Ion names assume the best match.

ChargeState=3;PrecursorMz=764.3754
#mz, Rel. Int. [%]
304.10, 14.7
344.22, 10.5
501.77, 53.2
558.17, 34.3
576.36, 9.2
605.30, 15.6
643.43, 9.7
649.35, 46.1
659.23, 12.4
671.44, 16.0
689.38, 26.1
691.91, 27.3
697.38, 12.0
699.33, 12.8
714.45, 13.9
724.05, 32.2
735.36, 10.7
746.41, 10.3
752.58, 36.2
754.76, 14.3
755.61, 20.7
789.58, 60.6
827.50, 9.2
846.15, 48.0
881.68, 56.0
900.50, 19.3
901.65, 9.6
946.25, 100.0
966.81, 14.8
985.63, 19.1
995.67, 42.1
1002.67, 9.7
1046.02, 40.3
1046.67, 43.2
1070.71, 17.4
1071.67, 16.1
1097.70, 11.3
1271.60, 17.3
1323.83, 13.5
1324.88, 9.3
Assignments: 304.10 y2, 501.77 y9²⁺, 558.17 y10²⁺, 605.30 y5, 659.23 y12²⁺, 714.45 b7, 724.05 y13²⁺, 789.58 y14²⁺, 827.50 b8-H2O, 846.15 y15²⁺, 881.68 y16²⁺, 946.25 y17²⁺, 995.67 y18²⁺, 1002.67 y9, 1046.02 y19²⁺, 1271.60 b12-H2O
Best hit: AETVEALMETTLPN[Deamidated]GKSVDER (confidence 95%)
Molecular formula: C95H159N25O38S | Calculated monoisotopic mass: 2290.0999 Da | Share of listed intensity explained: 56% | Cleavages seen: 12 of 20 | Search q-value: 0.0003 | Species: Staphylococcus aureus | Measured neutral mass: 2290.104 Da | Order not fixed by the main ion series: A1-E2, P13-K16, S17-D19, E20-R21

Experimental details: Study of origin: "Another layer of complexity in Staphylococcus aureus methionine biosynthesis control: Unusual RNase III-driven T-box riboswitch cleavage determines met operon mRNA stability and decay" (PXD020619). Sample species: Staphylococcus aureus subsp. aureus str. Newman. Experimental condition: strain: Newman; material: cells; medium: chemically defined medium without methionine; treatment: methionine addition after methionine deprivation; dose: 10 mM methionine; time: 240 min after methionine addition; method: Orbitrap Elite, label-free. Digestion protease: trypsin. Acquired with CID fragmentation. Fragments were measured at unit resolution, so match them within 0.5 m/z.